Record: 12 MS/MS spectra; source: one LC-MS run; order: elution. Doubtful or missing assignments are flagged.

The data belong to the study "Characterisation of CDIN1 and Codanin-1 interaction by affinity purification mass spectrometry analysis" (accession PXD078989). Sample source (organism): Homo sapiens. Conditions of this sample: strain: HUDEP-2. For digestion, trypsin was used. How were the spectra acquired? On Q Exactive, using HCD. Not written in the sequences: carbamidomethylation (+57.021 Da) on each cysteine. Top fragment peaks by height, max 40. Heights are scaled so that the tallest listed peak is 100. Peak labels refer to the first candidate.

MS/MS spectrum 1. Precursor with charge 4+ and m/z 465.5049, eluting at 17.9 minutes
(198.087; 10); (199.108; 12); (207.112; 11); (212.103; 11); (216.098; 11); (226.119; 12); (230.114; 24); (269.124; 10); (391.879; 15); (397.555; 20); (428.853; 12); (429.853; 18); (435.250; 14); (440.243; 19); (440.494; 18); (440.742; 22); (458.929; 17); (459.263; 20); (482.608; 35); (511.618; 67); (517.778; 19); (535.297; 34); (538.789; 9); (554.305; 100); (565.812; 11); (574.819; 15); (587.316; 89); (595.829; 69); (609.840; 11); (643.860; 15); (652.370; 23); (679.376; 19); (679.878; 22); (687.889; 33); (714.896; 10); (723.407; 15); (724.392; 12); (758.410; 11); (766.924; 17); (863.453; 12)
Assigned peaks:
- 440.742: y9^2+
- 397.555: y12^3+ +PGR
- 652.370: y13^2+ +L
- 435.250: y13^3+
- 687.889: y14^2+ +A
- 458.929: y14^3+
- 723.407: y15^2+ +A
- 482.608: y15^3+
- 766.924: y16^2+ +S
- 511.618: y16^3+
- 535.297: y17^3+ +A
- 554.305: y18^3+ +G
- 440.243: y19^4+ +P
- 199.108: b2 +TP
- 863.453: y9-NH3
- 587.316: y12-NH3^2+
- 643.860: y13-NH3^2+
- 679.376: y14-NH3^2+
- 714.896: y15-NH3^2+
- 758.410: y16-NH3^2+
- 198.087: int(GAS-H2O)
- 212.103: int(PGG)
- 216.098: int(GAS)
- 226.119: int(PGA)
- 230.114: int(ASA)
- 440.494: y19^4+ iso1
- 459.263: y14^3+ iso1
- 679.878: y14-NH3^2+ iso1
Likeliest peptide: TPGASAALPGRPGGPPRGSR
Probability: 99%

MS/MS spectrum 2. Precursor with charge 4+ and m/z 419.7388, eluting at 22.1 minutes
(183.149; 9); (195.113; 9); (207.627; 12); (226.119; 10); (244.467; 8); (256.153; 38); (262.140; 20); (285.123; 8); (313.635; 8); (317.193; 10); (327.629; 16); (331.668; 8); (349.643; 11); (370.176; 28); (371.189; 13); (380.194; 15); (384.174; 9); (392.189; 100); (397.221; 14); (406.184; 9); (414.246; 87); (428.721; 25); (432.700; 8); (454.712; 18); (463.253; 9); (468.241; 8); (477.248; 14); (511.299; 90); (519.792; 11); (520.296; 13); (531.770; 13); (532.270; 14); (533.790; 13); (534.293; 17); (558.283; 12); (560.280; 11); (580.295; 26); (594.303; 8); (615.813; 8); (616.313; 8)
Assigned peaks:
- 317.193: y3 +AAR
- 414.246: y4 +P
- 207.627: y4^2+
- 511.299: y5 +P
- 256.153: y5^2+
- 331.668: b5^2+
- 380.194: b6^2+ +P
- 428.721: b7^2+ +P
- 477.248: b8^2+ +P
- 533.790: b9^2+ +L
- 397.221: y4-NH3
- 371.189: b6-H2O^2+
- 468.241: b8-H2O^2+
- 195.113: int(PP)
- 534.293: b9^2+ iso1
Likeliest peptide: M(+15.99)RKETPPPLVPPAAR
Probability: 99%

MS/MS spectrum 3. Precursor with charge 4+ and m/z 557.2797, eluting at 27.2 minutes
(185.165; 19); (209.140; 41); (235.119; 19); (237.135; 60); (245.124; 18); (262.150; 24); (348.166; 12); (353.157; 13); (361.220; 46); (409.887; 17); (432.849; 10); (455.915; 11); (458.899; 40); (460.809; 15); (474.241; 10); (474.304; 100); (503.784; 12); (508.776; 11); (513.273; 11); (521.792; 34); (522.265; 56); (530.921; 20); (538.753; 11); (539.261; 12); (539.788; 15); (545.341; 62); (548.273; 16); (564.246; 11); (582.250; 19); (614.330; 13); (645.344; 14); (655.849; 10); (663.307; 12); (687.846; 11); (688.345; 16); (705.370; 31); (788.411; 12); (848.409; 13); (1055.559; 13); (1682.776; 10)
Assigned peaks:
- 262.150: y2 +SR
- 361.220: y3 +V
- 474.304: y4 +L
- 545.341: y5 +A
- 705.370: y6 +C
- 237.135: b2 +HV
- 582.250: b5 +EES
- 522.265: b9^2+
- 614.330: b11^2+ +LA
- 409.887: b11^3+
- 687.846: b12^2+ +M(+15.99)
- 458.899: b12^3+
- 245.124: y2-NH3
- 688.345: y6-NH3
- 788.411: y7-CH4SO
- 348.166: b3-H2O
- 564.246: b5-H2O
- 663.307: b6-H2O
- 209.140: a2
- 235.119: int(PH)
Likeliest peptide: HVEESVKPHLAM(+15.99)M(+15.99)CALVSR
Probability: 99%

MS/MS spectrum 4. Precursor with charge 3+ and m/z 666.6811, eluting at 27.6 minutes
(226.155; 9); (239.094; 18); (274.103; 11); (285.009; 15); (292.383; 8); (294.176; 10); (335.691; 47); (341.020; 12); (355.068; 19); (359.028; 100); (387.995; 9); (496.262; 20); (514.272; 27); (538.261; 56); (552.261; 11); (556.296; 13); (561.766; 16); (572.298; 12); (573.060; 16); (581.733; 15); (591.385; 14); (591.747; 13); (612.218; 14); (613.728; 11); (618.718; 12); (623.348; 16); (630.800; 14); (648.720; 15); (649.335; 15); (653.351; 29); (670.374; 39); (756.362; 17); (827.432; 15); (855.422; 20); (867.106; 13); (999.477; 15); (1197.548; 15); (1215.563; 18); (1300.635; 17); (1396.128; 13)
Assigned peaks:
- 670.374: y7
- 335.691: y7^2+
- 572.298: y12^2+
- 756.362: b8
- 855.422: b9 +V
- 999.477: b11 +SG
- 1215.563: b13 +ES
- 556.296: y6-NH3
- 653.351: y7-NH3
- 1197.548: b13-H2O
- 827.432: a9
- 274.103: int(SGE)
- 496.262: int(PGAGGR)
Likeliest peptide: GGRGLEEGVSGESLPGAGGRR
Probability: 90%

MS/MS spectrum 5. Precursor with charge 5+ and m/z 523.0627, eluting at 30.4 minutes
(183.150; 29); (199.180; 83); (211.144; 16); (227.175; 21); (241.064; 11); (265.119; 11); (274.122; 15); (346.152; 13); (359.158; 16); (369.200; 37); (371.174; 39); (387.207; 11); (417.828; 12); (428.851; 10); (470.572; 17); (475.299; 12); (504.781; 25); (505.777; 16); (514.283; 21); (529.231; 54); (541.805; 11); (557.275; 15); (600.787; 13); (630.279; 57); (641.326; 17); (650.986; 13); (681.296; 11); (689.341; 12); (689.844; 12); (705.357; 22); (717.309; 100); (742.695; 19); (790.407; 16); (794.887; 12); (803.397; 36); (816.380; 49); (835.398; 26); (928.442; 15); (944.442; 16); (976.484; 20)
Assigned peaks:
- 369.200: y3 +GHR
- 529.231: y4 +C
- 265.119: y4^2+
- 630.279: y5 +T
- 717.309: y6 +S
- 359.158: y6^2+
- 816.380: y7 +V
- 944.442: y8 +Q
- 835.398: y14^2+
- 557.275: y14^3+
- 227.175: b2 +LL
- 387.207: b3 +C
- 803.397: y14-CH4SO^2+
- 199.180: a2
- 183.150: int(PL-CO)
- 211.144: int(PL)
- 274.122: int(LC)
- 346.152: int(CGK)
- 371.174: int(LCP)
Likeliest peptide: LLCPLCGKPM(+15.99)REPVQVSTCGHR
Probability: 90%

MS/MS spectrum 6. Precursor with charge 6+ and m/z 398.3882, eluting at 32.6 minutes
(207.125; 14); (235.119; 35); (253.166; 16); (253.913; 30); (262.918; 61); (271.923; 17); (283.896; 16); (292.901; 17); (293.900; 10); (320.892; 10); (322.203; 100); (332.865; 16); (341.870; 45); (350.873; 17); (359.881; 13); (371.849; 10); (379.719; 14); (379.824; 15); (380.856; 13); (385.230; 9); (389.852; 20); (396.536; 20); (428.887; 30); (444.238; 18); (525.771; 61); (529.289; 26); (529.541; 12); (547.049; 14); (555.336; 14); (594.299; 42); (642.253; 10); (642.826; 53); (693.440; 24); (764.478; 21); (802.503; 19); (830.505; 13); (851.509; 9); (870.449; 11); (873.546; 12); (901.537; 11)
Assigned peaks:
- 322.203: y6^2+
- 379.719: y7^2+ +D
- 444.238: y8^2+ +E
- 525.771: y9^2+ +Y
- 594.299: y10^2+ +H
- 396.536: y10^3+
- 642.826: y11^2+ +P
- 428.887: y11^3+
- 385.230: y3-NH3
- 555.336: y5-NH3
- 870.449: y8-NH3
- 207.125: int(HP-CO)
- 235.119: int(HP)
- 642.253: int(PHYED)
Likeliest peptide: LSALRPIVNHPHYEDAGLRAR
Probability: 90%

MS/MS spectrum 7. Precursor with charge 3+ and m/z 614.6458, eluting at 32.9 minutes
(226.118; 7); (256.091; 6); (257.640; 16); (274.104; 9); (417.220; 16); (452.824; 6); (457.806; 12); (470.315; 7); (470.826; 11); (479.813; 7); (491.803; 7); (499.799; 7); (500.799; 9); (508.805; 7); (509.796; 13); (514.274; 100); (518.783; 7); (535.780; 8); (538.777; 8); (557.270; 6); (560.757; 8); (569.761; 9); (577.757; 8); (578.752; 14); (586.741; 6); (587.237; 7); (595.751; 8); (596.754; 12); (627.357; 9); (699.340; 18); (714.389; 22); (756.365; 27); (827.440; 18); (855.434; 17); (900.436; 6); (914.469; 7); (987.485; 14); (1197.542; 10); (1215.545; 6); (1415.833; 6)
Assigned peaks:
- 417.220: y5
- 514.274: y6 +P
- 257.640: y6^2+
- 627.357: y7 +L
- 714.389: y8 +S
- 987.485: y11 +SGE
- 699.340: b7
- 756.365: b8 +G
- 855.434: b9 +V
- 1197.542: b13-H2O
- 827.440: a9
- 226.118: int(PGA)
- 256.091: int(SGE-H2O)
- 274.104: int(SGE)
Likeliest peptide: GGRGLEEGVSGESLPGAGGR
Probability: 90%

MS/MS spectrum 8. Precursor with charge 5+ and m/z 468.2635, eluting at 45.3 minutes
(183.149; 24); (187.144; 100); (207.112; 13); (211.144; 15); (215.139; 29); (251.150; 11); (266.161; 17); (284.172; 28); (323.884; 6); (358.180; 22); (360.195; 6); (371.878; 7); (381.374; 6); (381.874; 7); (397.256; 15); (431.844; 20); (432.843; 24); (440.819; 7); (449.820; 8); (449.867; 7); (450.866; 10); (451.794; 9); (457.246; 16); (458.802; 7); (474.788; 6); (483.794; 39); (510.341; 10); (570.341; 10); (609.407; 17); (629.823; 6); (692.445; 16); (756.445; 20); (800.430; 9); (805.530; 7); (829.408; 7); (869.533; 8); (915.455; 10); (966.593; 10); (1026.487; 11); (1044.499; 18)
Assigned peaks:
- 284.172: y2 +HK
- 397.256: y3 +I
- 510.341: y4 +I
- 609.407: y5 +V
- 756.445: y6 +M(+15.99)
- 869.533: y7 +L
- 966.593: y8 +P
- 483.794: y8^2+
- 215.139: b2 +TL
- 629.823: b13^2+
- 266.161: y2-H2O
- 692.445: y6-CH4SO
- 805.530: y7-CH4SO
- 451.794: y8-CH4SO^2+
- 187.144: a2
- 183.149: int(LP-CO)
- 211.144: int(LP)
- 251.150: int(IH)
- 358.180: int(PLM(+15.99))
- 360.195: int(LM(+15.99)V)
- 457.246: int(PLM(+15.99)V)
Likeliest peptide: TLEDGKKEAAASGLPLM(+15.99)VIIHK
Probability: 90%

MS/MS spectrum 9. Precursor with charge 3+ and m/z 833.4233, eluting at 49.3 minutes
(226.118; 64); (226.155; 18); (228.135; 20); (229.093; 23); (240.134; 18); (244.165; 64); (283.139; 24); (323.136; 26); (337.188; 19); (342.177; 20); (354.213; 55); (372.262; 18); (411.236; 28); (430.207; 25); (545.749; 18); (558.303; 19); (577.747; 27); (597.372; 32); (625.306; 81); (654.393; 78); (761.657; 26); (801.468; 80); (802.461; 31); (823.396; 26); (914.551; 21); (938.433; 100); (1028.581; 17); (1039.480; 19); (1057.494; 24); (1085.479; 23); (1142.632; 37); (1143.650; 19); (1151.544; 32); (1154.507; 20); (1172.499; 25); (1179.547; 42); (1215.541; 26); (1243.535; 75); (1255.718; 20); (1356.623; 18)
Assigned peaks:
- 244.165: y2 +PK
- 372.262: y3 +K
- 597.372: y5 +PQ
- 654.393: y6 +G
- 801.468: y7 +F
- 914.551: y8 +L
- 1028.581: y9 +N
- 1142.632: y10 +N
- 1255.718: y11 +L
- 625.306: b5
- 823.396: b7 +PT
- 938.433: b8 +D
- 1085.479: b9 +M(+15.99)
- 1172.499: b10 +S
- 1243.535: b11 +A
- 1356.623: b12 +L
- 226.155: y2-H2O
- 323.136: b3-H2O
- 577.747: b10-H2O^2+
- 1179.547: b11-CH4SO
- 1215.541: a11
- 226.118: int(PQ)
- 228.135: int(LN)
- 229.093: int(NN)
- 283.139: int(GPQ)
- 342.177: int(LNN)
- 354.213: int(PQK)
- 411.236: int(GPQK)
- 430.207: int(FGPQ)
Likeliest peptide: (-17.03)-QTQQRPTDM(+15.99)SALNNLFGPQKPK
Probability: 99%

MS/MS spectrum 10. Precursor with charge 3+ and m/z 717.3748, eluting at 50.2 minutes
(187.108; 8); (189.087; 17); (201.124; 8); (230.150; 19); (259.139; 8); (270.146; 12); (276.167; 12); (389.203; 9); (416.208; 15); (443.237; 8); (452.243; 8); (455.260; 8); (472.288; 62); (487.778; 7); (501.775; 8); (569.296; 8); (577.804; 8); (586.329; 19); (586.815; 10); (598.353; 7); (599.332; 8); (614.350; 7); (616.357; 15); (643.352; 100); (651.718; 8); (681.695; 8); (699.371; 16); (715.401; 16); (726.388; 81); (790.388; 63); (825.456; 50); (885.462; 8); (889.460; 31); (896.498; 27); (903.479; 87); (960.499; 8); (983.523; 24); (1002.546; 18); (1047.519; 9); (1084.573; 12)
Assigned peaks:
- 276.167: y2 +TR
- 472.288: y4 +PV
- 586.329: y5 +N
- 643.352: y6 +G
- 790.388: y7 +M(+15.99)
- 889.460: y8 +V
- 960.499: y9 +A
- 1047.519: y10 +S
- 189.087: b2 +ST
- 389.203: b4 +VT
- 903.479: b9
- 452.243: b9^2+
- 1002.546: b10 +V
- 501.775: b10^2+
- 259.139: y2-NH3
- 455.260: y4-NH3
- 726.388: y7-CH4SO
- 825.456: y8-CH4SO
- 896.498: y9-CH4SO
- 983.523: y10-CH4SO
- 1084.573: y11-CH4SO
- 270.146: b3-H2O
- 598.353: b6-H2O
- 885.462: b9-H2O
- 443.237: b9-H2O^2+
- 586.815: b12-H2O^2+
- 201.124: int(TV)
- 230.150: int(TK)
Likeliest peptide: STVTKVTADVTSAVM(+15.99)GNPVTR
Probability: 99%

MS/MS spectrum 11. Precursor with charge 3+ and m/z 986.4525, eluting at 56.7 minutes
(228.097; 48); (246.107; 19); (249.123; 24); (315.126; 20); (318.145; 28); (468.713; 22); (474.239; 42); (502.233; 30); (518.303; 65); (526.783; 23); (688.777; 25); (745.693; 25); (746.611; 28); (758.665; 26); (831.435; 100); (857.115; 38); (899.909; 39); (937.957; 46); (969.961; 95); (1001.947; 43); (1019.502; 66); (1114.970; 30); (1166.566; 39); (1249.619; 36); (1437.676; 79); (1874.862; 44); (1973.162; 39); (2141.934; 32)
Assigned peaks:
- 518.303: y4
- 831.435: y7 +PTD
- 1019.502: y9 +ST
- 1166.566: y10 +F
- 1001.947: y18^2+
- 246.107: b3 +SSA
- 1437.676: y13-CH4SO
- 228.097: b3-H2O
- 315.126: b4-H2O
- 318.145: int(M(+15.99)GI)
- 502.233: int(PSM(+15.99)GI)
Likeliest peptide: SSASSTFTSVPSM(+15.99)GIGM(+15.99)MFSTPTDNTKR
Probability: 30%
Not ruled out: SSASSTFTSVPSM(+15.99)GIGMM(+15.99)FSTPTDNTKR (confidence 15%); SSASSTFTSVPSMGIGM(+15.99)M(+15.99)FSTPTDNTKR (confidence 15%)

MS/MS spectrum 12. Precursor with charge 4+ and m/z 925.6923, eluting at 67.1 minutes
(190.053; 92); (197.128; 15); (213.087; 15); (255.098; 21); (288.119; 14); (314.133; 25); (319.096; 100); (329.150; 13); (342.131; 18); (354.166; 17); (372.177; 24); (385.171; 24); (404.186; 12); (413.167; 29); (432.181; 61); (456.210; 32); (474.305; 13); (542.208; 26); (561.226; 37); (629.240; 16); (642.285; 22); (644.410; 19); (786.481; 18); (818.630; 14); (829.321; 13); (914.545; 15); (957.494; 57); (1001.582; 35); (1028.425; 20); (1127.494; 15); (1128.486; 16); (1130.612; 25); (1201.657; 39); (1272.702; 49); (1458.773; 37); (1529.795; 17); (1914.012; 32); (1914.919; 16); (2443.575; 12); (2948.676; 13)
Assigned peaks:
- 474.305: y4
- 644.410: y6 +GL
- 786.481: y8 +AA
- 914.545: y10 +GA
- 1001.582: y11 +S
- 1130.612: y12 +E
- 1201.657: y13 +A
- 1272.702: y14 +A
- 1458.773: y15 +W
- 1529.795: y16 +A
- 957.494: y20^2+
- 190.053: b1 +(+42.01)-M(+15.99)
- 319.096: b2 +E
- 432.181: b3 +L
- 561.226: b4 +E
- 255.098: b2-CH4SO
- 642.285: b5-H2O
- 404.186: a3
- 197.128: int(VP)
- 213.087: int(PD)
- 288.119: int(AES)
- 314.133: int(PSE)
- 342.131: int(PDE)
- 354.166: int(ELE-H2O)
- 372.177: int(ELE)
- 385.171: int(PSEA)
- 413.167: int(PDEA)
- 456.210: int(PSEAA)
- 542.208: int(PDEAE)
- 629.240: int(PDEAES)
Likeliest peptide: (+42.01)-M(+15.99)ELEVPDEAESAEAGAVPSEAAWAAESGAAAGLAQKK
Probability: 90%